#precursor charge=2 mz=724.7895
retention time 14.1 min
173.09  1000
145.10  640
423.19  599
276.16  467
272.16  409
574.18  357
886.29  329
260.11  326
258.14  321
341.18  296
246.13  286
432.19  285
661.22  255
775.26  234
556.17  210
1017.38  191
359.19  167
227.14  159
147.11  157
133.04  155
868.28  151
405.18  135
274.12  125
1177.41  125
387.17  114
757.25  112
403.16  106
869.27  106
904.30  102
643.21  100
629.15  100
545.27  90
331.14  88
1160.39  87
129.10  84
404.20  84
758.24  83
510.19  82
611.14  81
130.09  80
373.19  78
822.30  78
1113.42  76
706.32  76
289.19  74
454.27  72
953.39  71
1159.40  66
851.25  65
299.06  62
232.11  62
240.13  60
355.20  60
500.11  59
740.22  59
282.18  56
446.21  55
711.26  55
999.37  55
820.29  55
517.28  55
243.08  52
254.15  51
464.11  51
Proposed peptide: TAVC(+57.02)IENSC(+47.98)M(+15.99)EK, 90%
Modifications: carbamidomethylation on C4, trioxidation on C9 and oxidation on M10 | Chemical formula: C54H93N15O25S3 | Monoisotopic mass: 1447.5629 Da | Precursor error: +1.1 ppm | Share of listed intensity explained: 82% | Protein: Periostin (POSTN, Q15063) | Protein positions: 464-475
Fragment assignments: y1-18 at 129.10 | y1-17 at 130.09 | immonium C(cam) at 133.04 | a2 at 145.10 | y1 at 147.11 | b2 at 173.09 | internal-VC(+57.02)-28 at 232.11 | internal-C(+57.02)I-28 at 246.13 | b3-18 at 254.15 | y2-18 at 258.14 | internal-VC(+57.02) at 260.11 | b3 at 272.16 | internal-C(+57.02)I at 274.12 | y2 at 276.16 | internal-AVC(+57.02) at 331.14 | y3-64 at 359.19 | internal-VC(+57.02)I at 373.19 | internal-C(+57.02)IE at 403.16 | a4 at 404.20 | y3-18 at 405.18 | y3 at 423.19 | b4 at 432.19 | internal-NSC(+47.98)M(+15.99) at 500.11 | y4-64 at 510.19 | a5 at 517.28 | b5 at 545.27 | y4-18 at 556.17 | y4 at 574.18 | y5-18 at 643.21 | y5 at 661.22 | y6-64 at 711.26 | y6-18 at 757.25 | y6-17 at 758.24 | y6 at 775.26 | y7-18 at 886.29 | y7 at 904.30 | y8-64 at 953.39 | y8-18 at 999.37 | y8 at 1017.38 | y9-64 at 1113.42 | y9-18 at 1159.40 | y9-17 at 1160.39 | y9 at 1177.41

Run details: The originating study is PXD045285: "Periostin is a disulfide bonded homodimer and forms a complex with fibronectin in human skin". Organism of origin: Homo sapiens. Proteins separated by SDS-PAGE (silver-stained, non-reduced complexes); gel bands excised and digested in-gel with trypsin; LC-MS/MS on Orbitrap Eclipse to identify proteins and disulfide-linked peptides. Sample details: material: dermal fibroblasts; fraction: gel band 8; extract: silver-stained gel band, in-gel tryptic digest. Protease: trypsin. For these measurements the instrument was Orbitrap Eclipse and fragmentation was done by HCD.